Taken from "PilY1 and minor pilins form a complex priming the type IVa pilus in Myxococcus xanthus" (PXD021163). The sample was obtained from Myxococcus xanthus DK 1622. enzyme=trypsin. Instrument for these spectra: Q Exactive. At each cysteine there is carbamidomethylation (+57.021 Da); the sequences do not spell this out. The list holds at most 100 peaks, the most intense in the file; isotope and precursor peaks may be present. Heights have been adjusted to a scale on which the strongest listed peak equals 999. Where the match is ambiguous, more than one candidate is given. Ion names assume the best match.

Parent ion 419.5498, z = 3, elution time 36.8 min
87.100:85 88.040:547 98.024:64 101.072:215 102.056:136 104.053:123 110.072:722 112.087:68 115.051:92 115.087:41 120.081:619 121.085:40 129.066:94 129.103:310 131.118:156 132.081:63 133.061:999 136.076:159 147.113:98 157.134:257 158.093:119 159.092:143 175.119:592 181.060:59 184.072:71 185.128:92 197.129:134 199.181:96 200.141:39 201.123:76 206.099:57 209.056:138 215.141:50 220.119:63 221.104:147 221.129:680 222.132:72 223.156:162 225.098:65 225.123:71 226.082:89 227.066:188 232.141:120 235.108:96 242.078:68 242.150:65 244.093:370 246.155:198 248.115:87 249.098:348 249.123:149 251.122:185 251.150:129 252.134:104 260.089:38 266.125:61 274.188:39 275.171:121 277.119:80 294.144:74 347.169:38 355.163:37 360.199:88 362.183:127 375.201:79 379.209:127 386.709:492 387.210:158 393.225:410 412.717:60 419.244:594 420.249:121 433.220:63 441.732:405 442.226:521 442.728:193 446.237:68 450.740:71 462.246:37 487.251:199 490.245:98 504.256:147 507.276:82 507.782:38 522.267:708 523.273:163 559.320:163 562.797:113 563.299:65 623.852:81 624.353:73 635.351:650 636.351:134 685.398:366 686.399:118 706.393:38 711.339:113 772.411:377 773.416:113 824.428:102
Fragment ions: 175.119 = y1; 246.155 = y2; 393.225 = y3; 522.267 = y4; 635.351 = y5; 772.411 = y6; 386.709 = y6²⁺; 450.740 = y7²⁺; 507.276 = y8²⁺; 244.093 = b2; 158.093 = y1-NH3; 504.256 = y4-H2O; 441.732 = y7-H2O²⁺; 442.226 = y7-NH3²⁺; 562.797 = y9-NH3²⁺; 226.082 = b2-H2O; 227.066 = b2-NH3; 88.040 = a1; 223.156 = int. HI-CO; 242.150 = int. QI; 251.150 = int. HI; 266.125 = int. QH; 277.119 = int. EF; 379.209 = int. IQH; 101.072 = immonium Q; 102.056 = immonium E; 110.072 = immonium H; 112.087 = immonium R-NH3; 120.081 = immonium F; 121.085 = immonium F M+1; 387.210 = y6²⁺ M+1; 442.728 = y7-NH3²⁺ M+1; 507.782 = y8²⁺ M+1; 523.273 = y4 M+1; 563.299 = y9-NH3²⁺ M+1; 636.351 = y5 M+1; 773.416 = y6 M+1
Putative peptide: DQIQHIEFAR, 99%
Mods: none; Theoretical neutral mass: 1255.6309 Da; Explained intensity: 52%; Bonds covered: 8 of 9; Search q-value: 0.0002; Protein: Tryptophan--tRNA ligase (trpS, Q1D5P9); Position in protein: 145-154; Neutral mass: 1255.628 Da; Residues whose order the peaks leave open: D1-Q2
Probably co-isolated: TFAIISHPDAGK/3 at m/z 419.56, with 147.113 = y1; 249.123 = b2; 275.171 = y3; 487.251 = y5; 711.339 = y7; 824.428 = y8